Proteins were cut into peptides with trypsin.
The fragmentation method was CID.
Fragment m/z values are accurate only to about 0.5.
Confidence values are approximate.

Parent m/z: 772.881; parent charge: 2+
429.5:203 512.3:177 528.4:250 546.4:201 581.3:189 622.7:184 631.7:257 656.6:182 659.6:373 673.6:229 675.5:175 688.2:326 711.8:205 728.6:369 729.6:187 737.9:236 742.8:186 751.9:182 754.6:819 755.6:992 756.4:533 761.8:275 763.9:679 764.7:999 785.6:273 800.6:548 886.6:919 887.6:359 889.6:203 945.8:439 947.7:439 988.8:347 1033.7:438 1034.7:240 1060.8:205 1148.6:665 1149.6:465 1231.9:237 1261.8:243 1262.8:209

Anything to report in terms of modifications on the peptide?
No.

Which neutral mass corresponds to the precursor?
Neutral mass = 2 × (m/z − 1.00728) = 1543.747 Da.

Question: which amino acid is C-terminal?
H = histidine.

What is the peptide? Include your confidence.
1. LGILDFTEQDVASH: 0.99

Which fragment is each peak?
y8	886.6
precursor-18(2+)	763.9
y10	1148.6
y10 isotope	1149.6
y9	1033.7
b6	659.6
y8 isotope	887.6
y12(2+)	688.2
y7	785.6
y11(2+) or a6	631.7
y5	528.4
y11	1261.8
y9 isotope	1034.7
b11	1231.9
y11 isotope	1262.8
b8	889.6
y11-18(2+)	622.7
y6	656.6

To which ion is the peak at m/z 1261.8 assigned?
The peak at m/z 1261.8 is y11: the last 11 residues (LDFTEQDVASH), charge 1+.

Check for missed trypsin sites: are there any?
Missed sites: 0.

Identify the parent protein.
Hematopoietic progenitor cell antigen CD34 (CD34, P28906), residues 270 to 283.

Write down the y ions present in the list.
y5, y6, y7, y8, y9, y10, y11 and y12.